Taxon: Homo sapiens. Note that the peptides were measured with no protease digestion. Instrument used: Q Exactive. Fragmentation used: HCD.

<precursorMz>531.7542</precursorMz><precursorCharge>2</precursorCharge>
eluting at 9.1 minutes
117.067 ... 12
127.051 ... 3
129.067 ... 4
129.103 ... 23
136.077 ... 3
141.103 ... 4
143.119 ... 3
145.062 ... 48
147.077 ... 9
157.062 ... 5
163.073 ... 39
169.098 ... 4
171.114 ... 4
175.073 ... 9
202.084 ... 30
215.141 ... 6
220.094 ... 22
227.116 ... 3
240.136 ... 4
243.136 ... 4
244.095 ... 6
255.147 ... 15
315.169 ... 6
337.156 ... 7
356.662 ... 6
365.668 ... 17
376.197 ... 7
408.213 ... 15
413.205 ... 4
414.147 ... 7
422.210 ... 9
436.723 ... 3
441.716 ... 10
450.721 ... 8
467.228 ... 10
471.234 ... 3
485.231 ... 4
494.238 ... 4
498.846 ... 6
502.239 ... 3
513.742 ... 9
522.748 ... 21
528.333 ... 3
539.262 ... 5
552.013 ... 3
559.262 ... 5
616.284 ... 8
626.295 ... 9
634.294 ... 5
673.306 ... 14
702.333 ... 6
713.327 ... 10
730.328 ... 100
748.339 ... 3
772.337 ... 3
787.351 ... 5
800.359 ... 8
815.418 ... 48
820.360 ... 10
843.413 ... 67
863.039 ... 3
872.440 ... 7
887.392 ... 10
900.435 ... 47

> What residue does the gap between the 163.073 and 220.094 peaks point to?
A gap of 57.021 fits glycine (G), residue mass 57.021.

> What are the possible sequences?
SRSGGGGGGGLGSG
Confidence: 99%

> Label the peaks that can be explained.
y2 +SG at 163.073 | y3 +G at 220.094 | b6 at 502.239 | b7 +G at 559.262 | b8 +G at 616.284 | b9 +G at 673.306 | b9^2 at 337.156 | b10 +G at 730.328 | b10^2 at 365.668 | b11 +L at 843.413 | b11^2 at 422.210 | b12 +G at 900.435 | b12^2 at 450.721 | b13^2 +S at 494.238 | y2-18 at 145.062 | y3-18 at 202.084 | y4-18 at 315.169 | b2-17 at 227.116 | b10-18^2 at 356.662 | b11-18^2 at 413.205 | b12-18^2 at 441.716 | b13-18^2 at 485.231 | a10 at 702.333 | a11 at 815.418 | a12 at 872.440 | p-18^2 at 522.748 | int GL-28 at 143.119 | int GL at 171.114

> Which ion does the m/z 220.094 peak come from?
What appears at m/z 220.094 is y3, namely the last 3 residues (GSG), charge 1+.